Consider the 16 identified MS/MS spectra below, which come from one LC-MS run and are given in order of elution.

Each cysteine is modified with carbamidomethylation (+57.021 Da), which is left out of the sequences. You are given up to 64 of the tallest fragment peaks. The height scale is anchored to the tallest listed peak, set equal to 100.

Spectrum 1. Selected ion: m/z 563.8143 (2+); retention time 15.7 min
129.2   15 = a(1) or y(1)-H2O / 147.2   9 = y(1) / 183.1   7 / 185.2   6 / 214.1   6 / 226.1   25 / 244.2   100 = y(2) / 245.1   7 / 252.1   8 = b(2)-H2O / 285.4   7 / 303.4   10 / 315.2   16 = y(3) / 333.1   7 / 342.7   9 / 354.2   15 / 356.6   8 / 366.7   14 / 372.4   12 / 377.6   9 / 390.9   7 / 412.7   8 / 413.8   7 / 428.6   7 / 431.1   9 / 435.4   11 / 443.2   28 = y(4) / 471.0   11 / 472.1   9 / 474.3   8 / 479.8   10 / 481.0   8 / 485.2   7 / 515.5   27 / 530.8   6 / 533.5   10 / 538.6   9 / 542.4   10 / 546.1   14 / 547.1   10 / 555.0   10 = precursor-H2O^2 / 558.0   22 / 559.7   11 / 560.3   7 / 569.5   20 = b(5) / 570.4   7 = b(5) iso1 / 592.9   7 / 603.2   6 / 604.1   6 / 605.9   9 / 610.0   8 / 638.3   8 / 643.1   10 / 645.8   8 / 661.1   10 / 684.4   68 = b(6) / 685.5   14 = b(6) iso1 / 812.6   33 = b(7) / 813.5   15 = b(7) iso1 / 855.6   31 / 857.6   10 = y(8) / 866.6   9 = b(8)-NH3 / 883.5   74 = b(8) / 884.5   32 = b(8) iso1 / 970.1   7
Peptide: RIIADDQAPK
Chance of being right: 99%
Other candidates: n/a

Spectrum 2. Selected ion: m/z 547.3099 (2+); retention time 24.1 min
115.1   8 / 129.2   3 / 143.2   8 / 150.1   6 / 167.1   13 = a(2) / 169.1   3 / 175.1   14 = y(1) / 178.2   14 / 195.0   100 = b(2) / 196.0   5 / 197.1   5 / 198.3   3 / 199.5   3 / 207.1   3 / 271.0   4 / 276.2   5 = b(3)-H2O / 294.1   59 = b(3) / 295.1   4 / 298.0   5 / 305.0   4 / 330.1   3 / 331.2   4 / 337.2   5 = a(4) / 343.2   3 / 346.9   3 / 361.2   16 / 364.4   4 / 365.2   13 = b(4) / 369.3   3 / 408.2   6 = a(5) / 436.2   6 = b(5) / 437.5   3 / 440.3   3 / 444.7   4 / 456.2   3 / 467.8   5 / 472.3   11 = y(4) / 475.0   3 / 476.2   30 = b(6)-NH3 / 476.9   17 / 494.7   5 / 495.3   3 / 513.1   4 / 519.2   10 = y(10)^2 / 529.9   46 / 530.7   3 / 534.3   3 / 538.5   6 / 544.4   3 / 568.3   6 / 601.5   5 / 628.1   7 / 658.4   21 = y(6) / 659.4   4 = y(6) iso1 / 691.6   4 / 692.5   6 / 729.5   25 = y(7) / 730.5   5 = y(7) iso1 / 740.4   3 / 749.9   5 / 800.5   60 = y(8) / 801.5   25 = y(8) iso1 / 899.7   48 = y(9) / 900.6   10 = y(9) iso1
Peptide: GHVAAGEALIR
Chance of being right: 99%
Other candidates: n/a

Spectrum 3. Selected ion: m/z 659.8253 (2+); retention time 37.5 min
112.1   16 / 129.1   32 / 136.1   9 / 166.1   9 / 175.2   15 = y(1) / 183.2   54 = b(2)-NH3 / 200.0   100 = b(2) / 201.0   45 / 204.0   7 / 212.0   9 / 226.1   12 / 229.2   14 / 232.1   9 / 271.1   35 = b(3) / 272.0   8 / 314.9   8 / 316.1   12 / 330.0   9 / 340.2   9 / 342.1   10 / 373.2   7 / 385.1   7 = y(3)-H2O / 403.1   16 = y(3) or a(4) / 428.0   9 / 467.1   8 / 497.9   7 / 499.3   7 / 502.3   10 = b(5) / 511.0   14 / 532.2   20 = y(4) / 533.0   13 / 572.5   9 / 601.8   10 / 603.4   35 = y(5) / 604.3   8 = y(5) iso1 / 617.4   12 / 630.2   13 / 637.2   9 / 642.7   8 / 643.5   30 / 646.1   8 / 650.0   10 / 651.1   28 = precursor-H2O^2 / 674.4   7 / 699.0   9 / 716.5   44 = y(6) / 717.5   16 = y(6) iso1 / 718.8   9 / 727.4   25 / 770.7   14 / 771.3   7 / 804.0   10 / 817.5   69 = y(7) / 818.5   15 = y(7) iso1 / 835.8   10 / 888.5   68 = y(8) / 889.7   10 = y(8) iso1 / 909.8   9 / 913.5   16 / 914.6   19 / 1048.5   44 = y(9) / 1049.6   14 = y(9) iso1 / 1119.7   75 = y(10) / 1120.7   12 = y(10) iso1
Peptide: AQACATLAEVER
Chance of being right: 99%
Other candidates: n/a

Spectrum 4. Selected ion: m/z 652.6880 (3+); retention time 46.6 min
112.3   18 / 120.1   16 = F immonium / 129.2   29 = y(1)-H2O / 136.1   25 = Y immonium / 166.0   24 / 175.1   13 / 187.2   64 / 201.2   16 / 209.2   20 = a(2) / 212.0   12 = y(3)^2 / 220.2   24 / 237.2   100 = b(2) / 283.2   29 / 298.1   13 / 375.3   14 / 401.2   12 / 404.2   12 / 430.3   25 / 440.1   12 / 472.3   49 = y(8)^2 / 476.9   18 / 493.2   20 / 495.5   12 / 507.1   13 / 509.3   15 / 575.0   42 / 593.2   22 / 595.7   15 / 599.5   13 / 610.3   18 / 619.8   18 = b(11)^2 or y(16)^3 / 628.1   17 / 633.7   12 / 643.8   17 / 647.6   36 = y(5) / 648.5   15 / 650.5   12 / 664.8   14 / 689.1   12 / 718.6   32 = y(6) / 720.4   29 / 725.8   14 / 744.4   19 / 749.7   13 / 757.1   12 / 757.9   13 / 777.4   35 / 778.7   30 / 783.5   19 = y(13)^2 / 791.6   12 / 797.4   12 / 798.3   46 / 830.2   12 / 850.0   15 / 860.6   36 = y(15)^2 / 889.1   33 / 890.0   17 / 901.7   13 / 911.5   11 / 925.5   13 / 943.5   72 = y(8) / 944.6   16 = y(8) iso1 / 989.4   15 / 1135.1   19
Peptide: VHPGKFYALPQAPQQFK
Chance of being right: 90%
Other candidates: n/a

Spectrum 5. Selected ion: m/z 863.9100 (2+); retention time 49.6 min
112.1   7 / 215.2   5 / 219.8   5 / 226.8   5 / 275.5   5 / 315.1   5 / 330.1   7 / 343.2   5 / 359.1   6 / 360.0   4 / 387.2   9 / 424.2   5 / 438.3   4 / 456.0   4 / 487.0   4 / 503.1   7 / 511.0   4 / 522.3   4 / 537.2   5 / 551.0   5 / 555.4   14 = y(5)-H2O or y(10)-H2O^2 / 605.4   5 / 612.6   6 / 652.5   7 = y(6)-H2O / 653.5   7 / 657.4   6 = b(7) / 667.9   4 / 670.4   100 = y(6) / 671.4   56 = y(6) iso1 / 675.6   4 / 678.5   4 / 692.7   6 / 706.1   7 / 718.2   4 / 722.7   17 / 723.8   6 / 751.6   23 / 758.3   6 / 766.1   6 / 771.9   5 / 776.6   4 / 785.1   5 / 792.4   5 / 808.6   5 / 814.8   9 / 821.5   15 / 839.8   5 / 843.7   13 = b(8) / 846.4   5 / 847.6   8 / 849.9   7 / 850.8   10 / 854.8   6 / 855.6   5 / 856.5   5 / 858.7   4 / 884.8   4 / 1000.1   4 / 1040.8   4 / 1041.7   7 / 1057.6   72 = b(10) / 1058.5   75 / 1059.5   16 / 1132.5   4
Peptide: RSDGAIGWVDPPGERD
Chance of being right: 90%
Other candidates: n/a

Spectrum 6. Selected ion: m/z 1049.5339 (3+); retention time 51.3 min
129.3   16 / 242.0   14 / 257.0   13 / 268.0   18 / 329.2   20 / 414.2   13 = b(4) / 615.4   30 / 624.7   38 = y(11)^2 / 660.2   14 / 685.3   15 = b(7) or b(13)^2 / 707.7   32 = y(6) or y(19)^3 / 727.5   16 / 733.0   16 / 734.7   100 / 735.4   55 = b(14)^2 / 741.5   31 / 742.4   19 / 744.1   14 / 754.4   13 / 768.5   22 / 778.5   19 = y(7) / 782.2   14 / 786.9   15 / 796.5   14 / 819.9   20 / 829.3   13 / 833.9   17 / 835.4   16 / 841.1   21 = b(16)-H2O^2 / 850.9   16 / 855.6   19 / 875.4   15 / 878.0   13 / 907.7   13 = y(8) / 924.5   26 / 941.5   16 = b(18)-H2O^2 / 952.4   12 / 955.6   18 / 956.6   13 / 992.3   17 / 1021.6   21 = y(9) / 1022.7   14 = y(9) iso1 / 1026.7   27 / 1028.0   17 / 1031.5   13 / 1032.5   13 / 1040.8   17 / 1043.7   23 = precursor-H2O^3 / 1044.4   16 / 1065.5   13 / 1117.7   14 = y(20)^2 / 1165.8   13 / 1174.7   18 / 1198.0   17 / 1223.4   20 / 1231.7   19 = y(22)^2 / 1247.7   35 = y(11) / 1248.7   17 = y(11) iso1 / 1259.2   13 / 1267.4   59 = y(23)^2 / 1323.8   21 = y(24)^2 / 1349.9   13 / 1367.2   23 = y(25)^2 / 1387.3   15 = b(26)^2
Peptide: ATLQSLADLNRANTQTSNPENEAPVHVQK
Chance of being right: 90%
Other candidates: n/a

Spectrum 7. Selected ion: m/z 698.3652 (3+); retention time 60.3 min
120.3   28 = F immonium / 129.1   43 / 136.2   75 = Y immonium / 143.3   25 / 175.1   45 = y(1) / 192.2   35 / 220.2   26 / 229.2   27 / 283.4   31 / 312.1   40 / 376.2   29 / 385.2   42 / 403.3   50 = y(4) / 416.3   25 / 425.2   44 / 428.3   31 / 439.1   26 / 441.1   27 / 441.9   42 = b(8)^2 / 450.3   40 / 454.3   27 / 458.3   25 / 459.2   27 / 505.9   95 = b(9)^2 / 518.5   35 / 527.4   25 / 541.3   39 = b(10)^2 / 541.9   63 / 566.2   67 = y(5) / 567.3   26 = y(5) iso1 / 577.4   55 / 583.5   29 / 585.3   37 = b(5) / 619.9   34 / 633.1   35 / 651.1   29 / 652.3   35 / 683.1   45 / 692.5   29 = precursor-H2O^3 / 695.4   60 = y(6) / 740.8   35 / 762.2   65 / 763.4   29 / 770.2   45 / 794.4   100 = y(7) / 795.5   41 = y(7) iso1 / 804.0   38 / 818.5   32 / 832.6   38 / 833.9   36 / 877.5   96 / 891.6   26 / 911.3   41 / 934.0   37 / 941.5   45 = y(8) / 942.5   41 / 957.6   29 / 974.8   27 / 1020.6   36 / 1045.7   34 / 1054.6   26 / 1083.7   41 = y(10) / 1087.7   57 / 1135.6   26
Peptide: VTRVEPSLQAAFVEYGGNR
Chance of being right: 99%
Other candidates: n/a

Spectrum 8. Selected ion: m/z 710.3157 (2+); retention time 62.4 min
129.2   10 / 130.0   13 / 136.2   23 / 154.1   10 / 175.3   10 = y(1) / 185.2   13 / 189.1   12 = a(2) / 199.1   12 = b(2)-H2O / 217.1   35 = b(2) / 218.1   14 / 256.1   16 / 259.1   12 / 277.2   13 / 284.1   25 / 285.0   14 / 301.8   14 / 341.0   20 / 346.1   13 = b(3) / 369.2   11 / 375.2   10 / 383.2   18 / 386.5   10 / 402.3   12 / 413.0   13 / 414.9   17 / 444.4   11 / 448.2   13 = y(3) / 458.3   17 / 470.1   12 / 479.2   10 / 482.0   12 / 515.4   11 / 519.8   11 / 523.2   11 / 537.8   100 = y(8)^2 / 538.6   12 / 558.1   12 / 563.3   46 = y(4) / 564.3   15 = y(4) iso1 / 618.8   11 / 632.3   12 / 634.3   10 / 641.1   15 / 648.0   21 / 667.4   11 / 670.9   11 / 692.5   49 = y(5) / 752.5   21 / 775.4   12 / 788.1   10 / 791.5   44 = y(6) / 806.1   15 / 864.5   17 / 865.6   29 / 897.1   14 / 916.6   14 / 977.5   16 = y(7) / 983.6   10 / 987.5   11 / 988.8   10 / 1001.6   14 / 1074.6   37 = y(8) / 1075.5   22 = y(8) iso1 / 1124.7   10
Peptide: SEEPWVEDLCR
Chance of being right: 99%
Other candidates: n/a

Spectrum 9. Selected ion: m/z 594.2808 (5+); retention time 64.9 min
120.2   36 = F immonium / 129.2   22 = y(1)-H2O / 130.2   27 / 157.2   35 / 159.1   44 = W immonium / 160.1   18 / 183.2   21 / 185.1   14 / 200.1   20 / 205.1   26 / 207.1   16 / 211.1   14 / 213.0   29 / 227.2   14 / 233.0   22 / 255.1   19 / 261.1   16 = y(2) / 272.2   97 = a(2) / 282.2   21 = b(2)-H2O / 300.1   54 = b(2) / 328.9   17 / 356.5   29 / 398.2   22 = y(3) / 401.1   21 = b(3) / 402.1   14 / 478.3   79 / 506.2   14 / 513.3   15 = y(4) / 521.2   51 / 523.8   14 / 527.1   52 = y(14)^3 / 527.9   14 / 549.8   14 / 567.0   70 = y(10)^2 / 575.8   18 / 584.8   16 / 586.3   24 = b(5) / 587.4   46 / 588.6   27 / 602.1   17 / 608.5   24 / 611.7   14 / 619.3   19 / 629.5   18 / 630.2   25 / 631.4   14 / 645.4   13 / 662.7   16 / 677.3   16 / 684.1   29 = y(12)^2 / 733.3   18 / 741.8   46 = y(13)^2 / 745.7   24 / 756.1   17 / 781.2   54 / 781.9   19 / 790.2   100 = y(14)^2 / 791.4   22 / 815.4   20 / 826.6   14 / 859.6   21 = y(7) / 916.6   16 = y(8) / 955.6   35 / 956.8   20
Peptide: WITANKEWCSIPDSFSEGFKADHNK
Chance of being right: 99%
Other candidates: n/a

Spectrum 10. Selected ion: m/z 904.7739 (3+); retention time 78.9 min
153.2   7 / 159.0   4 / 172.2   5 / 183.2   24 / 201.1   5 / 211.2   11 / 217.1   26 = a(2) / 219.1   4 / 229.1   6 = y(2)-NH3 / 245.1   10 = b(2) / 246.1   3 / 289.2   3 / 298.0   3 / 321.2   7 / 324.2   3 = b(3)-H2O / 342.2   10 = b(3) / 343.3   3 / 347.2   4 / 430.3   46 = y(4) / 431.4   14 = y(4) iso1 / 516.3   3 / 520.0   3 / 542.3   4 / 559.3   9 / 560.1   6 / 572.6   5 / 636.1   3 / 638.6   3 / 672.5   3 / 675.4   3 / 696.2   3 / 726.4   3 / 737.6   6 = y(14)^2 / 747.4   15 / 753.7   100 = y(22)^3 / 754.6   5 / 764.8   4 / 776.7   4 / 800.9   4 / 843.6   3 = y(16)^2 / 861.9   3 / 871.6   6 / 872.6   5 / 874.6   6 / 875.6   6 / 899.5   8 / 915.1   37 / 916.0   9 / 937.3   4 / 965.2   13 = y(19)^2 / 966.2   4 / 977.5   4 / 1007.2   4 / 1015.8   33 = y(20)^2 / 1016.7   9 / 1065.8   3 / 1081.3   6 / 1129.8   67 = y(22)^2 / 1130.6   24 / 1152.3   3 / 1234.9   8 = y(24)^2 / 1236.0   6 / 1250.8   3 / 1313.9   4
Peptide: MIPIPMTGEGPDMAAVEREAADPSVK
Chance of being right: 90%
Other candidates: n/a

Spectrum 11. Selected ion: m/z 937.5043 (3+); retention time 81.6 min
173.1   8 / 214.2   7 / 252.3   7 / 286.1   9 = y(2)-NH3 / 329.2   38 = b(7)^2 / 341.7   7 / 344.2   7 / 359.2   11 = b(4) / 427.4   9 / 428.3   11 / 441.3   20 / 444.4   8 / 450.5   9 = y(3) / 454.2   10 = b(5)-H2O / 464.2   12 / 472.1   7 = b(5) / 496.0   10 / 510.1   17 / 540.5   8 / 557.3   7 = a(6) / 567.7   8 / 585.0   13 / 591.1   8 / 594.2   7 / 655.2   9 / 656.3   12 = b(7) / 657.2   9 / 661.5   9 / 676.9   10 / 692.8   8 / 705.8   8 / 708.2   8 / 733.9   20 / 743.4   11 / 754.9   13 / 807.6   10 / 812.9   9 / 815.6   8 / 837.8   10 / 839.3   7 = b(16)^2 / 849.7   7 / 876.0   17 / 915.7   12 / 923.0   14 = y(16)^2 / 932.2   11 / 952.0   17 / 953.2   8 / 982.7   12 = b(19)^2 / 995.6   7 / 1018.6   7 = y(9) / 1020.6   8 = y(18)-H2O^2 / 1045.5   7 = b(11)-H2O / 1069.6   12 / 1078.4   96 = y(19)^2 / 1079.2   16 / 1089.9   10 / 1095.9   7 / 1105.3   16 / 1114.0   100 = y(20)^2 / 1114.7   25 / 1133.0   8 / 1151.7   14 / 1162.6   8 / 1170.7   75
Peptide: ADGDLLAPGRPLTLTWDNGQGLVFKR
Chance of being right: 90%
Other candidates: n/a

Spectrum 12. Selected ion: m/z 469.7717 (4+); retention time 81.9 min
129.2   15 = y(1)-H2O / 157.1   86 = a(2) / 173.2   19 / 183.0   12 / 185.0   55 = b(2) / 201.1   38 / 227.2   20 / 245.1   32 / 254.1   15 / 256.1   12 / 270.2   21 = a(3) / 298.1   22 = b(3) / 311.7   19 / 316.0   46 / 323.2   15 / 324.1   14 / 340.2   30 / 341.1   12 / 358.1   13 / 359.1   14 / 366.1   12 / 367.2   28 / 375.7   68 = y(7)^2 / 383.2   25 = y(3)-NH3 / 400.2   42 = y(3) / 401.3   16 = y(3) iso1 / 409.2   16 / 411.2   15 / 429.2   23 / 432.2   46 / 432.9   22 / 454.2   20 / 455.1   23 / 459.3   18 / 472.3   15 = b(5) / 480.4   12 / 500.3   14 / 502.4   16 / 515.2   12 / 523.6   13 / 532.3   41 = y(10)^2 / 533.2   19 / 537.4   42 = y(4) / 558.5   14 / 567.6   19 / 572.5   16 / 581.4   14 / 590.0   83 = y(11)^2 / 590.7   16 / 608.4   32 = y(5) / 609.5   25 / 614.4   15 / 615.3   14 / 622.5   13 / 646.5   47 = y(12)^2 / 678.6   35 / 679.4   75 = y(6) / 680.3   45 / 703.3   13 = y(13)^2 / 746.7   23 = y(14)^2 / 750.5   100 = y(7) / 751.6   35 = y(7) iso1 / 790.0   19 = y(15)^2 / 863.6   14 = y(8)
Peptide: ALLSSILDEAIAAAHPRK
Chance of being right: 99%
Other candidates: n/a

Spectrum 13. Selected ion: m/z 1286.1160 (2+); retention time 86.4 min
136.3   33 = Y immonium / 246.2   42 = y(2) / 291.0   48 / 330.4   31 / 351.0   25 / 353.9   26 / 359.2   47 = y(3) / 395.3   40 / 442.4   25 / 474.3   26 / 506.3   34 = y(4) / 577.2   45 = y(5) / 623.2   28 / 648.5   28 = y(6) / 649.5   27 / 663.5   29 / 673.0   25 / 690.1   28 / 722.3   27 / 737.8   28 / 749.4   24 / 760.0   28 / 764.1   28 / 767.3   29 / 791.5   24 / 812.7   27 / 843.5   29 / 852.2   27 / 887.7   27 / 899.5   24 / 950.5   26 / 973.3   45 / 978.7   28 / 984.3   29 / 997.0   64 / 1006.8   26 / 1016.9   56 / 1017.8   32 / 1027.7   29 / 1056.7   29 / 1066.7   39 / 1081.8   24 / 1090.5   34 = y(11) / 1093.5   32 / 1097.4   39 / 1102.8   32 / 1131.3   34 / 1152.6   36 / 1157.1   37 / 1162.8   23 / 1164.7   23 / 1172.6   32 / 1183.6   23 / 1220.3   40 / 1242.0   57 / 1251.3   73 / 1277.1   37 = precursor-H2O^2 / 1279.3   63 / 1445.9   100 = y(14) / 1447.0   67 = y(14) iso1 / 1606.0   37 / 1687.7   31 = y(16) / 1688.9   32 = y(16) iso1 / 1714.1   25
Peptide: LVYCTCSLEPEEGSAQVAAFLAR
Chance of being right: 90%
Other candidates: n/a

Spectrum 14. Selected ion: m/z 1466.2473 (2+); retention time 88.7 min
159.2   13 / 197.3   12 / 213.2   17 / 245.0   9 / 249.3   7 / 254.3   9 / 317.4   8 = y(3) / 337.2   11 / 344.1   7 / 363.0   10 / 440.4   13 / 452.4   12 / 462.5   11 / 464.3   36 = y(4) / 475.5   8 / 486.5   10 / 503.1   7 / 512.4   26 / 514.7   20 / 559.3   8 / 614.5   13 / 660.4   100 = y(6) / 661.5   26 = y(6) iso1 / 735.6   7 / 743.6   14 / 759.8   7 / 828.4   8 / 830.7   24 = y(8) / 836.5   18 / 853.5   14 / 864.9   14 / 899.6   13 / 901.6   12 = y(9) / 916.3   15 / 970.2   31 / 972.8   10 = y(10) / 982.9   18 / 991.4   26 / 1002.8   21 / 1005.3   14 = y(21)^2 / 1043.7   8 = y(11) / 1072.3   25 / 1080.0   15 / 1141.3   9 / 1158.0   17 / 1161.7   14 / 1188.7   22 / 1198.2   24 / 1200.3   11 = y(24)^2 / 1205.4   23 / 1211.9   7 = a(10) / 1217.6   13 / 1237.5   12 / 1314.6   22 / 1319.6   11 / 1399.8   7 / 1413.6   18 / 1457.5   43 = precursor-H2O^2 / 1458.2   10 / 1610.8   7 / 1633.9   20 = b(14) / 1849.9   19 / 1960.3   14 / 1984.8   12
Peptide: WVSCNIYSTQDHAAAAIAAAGIPVFAVK
Chance of being right: 90%
Other candidates: n/a

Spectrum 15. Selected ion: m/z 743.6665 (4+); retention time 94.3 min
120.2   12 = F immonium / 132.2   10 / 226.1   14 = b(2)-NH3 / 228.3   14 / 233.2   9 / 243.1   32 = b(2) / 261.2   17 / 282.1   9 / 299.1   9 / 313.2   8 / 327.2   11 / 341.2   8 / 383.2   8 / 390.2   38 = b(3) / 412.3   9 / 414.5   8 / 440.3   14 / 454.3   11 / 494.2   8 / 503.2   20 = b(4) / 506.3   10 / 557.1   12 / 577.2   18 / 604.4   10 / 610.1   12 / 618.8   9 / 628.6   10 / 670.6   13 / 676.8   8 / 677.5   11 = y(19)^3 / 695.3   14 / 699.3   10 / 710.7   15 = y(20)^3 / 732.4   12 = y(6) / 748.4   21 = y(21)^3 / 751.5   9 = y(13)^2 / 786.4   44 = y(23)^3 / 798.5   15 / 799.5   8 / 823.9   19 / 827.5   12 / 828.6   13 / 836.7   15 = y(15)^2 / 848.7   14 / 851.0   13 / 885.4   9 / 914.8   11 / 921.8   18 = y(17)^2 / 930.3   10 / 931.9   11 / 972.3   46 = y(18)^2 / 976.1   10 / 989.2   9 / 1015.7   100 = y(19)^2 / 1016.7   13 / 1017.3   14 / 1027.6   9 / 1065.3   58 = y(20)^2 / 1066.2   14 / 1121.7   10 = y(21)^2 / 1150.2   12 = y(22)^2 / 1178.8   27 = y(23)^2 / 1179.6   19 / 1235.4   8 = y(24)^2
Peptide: NQFLIGGLVSTGIVALKLDGDKVVTEER
Chance of being right: 99%
Other candidates: n/a

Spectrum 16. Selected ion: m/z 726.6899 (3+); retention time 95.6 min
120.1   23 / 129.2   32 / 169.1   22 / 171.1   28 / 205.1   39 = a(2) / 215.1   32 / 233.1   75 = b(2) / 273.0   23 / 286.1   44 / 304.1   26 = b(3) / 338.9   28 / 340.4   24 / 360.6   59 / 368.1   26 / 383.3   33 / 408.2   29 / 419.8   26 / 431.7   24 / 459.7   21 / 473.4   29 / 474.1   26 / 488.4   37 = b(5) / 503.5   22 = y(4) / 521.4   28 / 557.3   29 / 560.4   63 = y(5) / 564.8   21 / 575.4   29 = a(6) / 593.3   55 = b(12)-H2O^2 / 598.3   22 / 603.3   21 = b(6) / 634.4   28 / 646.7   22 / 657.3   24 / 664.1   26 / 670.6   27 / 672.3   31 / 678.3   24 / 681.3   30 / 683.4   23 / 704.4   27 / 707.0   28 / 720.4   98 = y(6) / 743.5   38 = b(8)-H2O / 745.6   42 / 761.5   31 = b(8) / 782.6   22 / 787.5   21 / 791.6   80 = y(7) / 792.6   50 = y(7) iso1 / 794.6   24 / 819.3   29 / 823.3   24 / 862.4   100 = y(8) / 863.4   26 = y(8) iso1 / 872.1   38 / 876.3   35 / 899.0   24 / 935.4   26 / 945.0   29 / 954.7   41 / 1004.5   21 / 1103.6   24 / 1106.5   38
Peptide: TMAAIDSALLDTIAACGDVNR
Chance of being right: 99%
Other candidates: n/a

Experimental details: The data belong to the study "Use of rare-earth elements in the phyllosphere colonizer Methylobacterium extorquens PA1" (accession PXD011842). The sample was obtained from Methylorubrum extorquens PA1. Conditions of this sample: strain: PA1; material: bacterial cells. For digestion, trypsin was used. For these measurements the instrument was Orbitrap Fusion and fragmentation was done by HCD. The fragment scans are low resolution (about ±0.5 m/z).